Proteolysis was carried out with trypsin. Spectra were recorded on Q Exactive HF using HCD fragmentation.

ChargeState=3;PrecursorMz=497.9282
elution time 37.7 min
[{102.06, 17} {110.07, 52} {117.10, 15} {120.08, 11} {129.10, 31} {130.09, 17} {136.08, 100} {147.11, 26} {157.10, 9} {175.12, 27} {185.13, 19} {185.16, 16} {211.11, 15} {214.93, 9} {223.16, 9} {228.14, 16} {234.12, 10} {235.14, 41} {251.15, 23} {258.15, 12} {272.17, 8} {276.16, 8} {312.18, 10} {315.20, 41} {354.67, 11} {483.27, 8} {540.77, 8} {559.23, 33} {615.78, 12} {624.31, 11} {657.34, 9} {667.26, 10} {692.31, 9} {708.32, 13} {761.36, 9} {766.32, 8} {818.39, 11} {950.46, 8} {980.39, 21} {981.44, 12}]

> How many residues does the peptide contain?
14 residues.

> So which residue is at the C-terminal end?
It is lysine (K).

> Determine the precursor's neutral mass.
The m/z less the proton mass (1.00728), all multiplied by 3, is 1490.763 Da.

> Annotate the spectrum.
110.07 = imm(H), 129.10 = y1-H2O, 130.09 = y1-NH3, 136.08 = imm(Y), 147.11 = y1, 185.13 = internal AL, 211.11 = b2-NH3, 228.14 = b2, 315.20 = y3, 540.77 = y10(2+), 624.31 = y6, 818.39 = y8

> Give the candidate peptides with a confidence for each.
VQALVYGHHGDPAK
Reliability: confident

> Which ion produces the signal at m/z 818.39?
That peak, m/z 818.39, is y8: the last 8 residues (GHHGDPAK), charge 1+.

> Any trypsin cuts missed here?
No, none.

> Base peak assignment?
Ion: imm(Y). m/z: 136.08. Corresponds to the immonium ion of tyrosine.

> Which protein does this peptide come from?
Enoyl-[acyl-carrier-protein] reductase, mitochondrial (A0A480PUE0), residues 44 to 57; it is shared, with other genes numbering 1.